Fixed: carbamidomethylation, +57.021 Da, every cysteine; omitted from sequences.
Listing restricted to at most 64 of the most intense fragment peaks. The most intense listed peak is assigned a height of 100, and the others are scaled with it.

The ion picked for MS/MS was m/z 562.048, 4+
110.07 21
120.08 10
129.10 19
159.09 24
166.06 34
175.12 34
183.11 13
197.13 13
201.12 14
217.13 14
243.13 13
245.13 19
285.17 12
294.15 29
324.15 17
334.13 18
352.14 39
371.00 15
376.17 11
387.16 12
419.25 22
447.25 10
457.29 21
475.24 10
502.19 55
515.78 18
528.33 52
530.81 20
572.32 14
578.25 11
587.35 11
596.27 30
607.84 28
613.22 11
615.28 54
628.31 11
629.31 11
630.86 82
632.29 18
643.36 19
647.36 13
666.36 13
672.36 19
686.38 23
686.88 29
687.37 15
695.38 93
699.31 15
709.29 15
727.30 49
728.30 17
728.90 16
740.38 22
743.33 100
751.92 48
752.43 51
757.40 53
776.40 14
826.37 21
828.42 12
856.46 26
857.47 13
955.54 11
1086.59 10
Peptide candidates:
#1 DDRDLQIESLKREVEMLR [near certain, 99%]
Mods: none
Molecular formula: C93H161N29O33S
Theoretical neutral mass: 2244.1532 Da
Share of listed intensity explained: 42%
Bond coverage: 12 of 17
From protein: Huntingtin-interacting protein 1-related protein (HIP1R, O75146)
Protein's organism: Homo sapiens
Neutral mass: 2244.163 Da
Residues the ladder does not order: D1-R3, K11-R12, V14-E15, M16-L17
Fragment ions:
* 175.12 = y1
* 419.25 = y3
* 647.36 = y5
* 776.40 = y6
* 530.81 = y8²⁺
* 587.35 = y9²⁺
* 630.86 = y10²⁺
* 695.38 = y11²⁺
* 751.92 = y12²⁺
* 387.16 = b3
* 502.19 = b4
* 615.28 = b5
* 743.33 = b6
* 686.38 = y11-H2O²⁺
* 686.88 = y11-NH3²⁺
* 752.43 = y12²⁺ 13C

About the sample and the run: The sample was taken from Homo sapiens. Proteolysis: trypsin. Precursors were fragmented using HCD.